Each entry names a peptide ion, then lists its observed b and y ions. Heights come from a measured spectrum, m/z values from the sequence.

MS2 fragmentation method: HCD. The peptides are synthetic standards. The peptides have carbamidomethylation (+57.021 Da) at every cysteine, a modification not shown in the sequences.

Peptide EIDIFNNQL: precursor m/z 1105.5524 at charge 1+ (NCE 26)
243.134,10 b2
260.160,28 y2
358.161,73 b3
374.203,42 y3
471.245,88 b4
488.246,72 y4
635.315,100 y5
732.356,62 b6
748.399,22 y6
846.399,75 b7
863.426,36 y7
974.458,84 b8

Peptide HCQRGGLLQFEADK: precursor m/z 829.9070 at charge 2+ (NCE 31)
147.113,17 y1
262.140,28 y2
298.097,17 b2
333.177,44 y3
461.737,6 b8(2+)
462.219,22 y4
525.767,50 b9(2+)
582.257,11 b4
599.301,28 b10(2+)
609.288,28 y5
663.822,61 b11(2+)
699.341,39 b12(2+)
737.346,6 y6
756.854,100 b13(2+)
761.378,28 y13(2+)
809.384,11 b7
922.468,28 b8
1050.526,33 b9
1197.595,11 b10
1326.637,28 b11
1397.674,11 b12
1512.701,11 b13
1521.748,6 y13

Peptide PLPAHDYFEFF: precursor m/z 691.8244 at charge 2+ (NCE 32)
166.086,100 y1
211.144,74 b2
308.197,3 b3
313.155,95 y2
316.164,12 b6(2+)
379.234,6 b4
397.695,21 b7(2+)
471.229,10 b8(2+)
516.293,18 b5
535.751,24 b9(2+)
609.285,3 b10(2+)
631.320,26 b6
794.383,32 b7
941.452,36 b8
1004.415,8 y7
1070.494,97 b9
1172.505,31 y9
1217.563,17 b10
1285.589,3 y10

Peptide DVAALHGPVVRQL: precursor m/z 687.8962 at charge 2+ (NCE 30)
215.103,16 b2
260.160,1 y2
286.140,41 b3
357.177,61 b4
416.262,9 y3
453.269,65 y8(2+)
470.261,16 b5
509.811,14 y9(2+)
515.330,5 y4
545.330,15 y10(2+)
558.320,6 b11(2+)
580.849,26 y11(2+)
607.320,24 b6
622.349,7 b12(2+)
630.383,13 y12(2+)
664.341,13 b7
711.451,33 y6
768.473,100 y7
860.462,3 b9
905.532,68 y8
959.531,4 b10
1018.616,14 y9
1089.653,6 y10
1160.690,6 y11

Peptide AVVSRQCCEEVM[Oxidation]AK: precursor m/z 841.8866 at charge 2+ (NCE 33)
147.113,30 y1
171.113,32 b2
218.150,48 y2
270.181,9 b3
365.185,49 y3
464.254,15 y4
513.314,19 b5
545.742,14 b9(2+)
593.296,5 y5
610.263,45 b10(2+)
641.373,8 b6
733.315,9 b12(2+)
756.834,9 y12(2+)
882.370,6 y7
961.434,10 b8
1090.477,25 b9
1219.519,100 b10
1318.588,57 b11
1465.623,17 b12
1536.660,13 b13

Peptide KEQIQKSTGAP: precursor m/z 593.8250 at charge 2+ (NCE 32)
116.071,100 y1
187.108,19 y2
244.129,6 y3
258.145,12 b2
386.203,19 b3
472.264,7 b8(2+)
499.287,28 b4
500.775,6 b9(2+)
536.293,47 b10(2+)
560.304,9 y6
627.346,27 b5
688.362,10 y7
755.441,12 b6
801.446,9 y8
842.473,6 b7
929.505,6 y9
943.521,10 b8
1000.542,6 b9
1058.548,7 y10
1071.579,47 b10

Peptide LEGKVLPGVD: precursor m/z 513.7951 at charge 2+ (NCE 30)
134.045,29 y1
233.113,21 y2
243.134,48 b2
387.187,95 y4
397.742,12 b8(2+)
428.250,8 b4
447.276,7 b9(2+)
457.253,20 y9(2+)
500.271,13 y5
527.319,25 b5
640.403,43 b6
784.456,71 y8
794.477,100 b8
893.545,19 b9
913.499,23 y9